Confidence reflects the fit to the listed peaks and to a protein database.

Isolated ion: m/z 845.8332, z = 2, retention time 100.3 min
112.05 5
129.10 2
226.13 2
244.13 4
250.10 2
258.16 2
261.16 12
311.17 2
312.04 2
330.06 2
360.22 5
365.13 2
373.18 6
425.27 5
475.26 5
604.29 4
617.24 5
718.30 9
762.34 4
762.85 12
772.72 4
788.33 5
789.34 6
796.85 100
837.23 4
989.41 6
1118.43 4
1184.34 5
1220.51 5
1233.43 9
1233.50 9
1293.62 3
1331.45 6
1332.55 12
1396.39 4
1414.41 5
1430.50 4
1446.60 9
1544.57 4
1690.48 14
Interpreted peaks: [(129.10, "y1-H2O"), (244.13, "y2-NH3"), (258.16, "b2"), (261.16, "y2"), (360.22, "y3"), (373.18, "b3"), (604.29, "y5"), (617.24, "b11-H3PO4^2+"), (718.30, "b6"), (789.34, "b7"), (796.85, "parent-H3PO4^2+"), (989.41, "b9-H3PO4"), (1118.43, "b10-H3PO4"), (1220.51, "y11-H3PO4"), (1331.45, "b11"), (1332.55, "b12-H3PO4"), (1430.50, "b12"), (1446.60, "b13-H3PO4"), (1544.57, "b13")]
ID: RTDESEAMS[+79.9663]EDVNK, almost certain
PTMs: phosphorylation on S9
Formula: C62H104N19O32PS
Calculated monoisotopic mass: 1689.6553 Da
Matched intensity: 66%
Measured neutral mass: 1689.652 Da
Residues whose order the peaks leave open: R1-T2, E4-E6, M8-S9, E10-D11

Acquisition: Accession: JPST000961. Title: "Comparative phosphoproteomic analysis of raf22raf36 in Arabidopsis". Material from Arabidopsis thaliana was analysed. The study examines how the Raf-like kinases Raf36 and Raf22, which act downstream of SnRK2 kinases, shape abscisic acid (ABA) signalling in Arabidopsis. Phosphoproteomes of wild-type and raf22raf36-1 double mutant plants were compared to find proteins phosphorylated downstream of these kinases. The protein sample was treated with trypsin for digestion. Acquisition was done on TripleTOF 5600.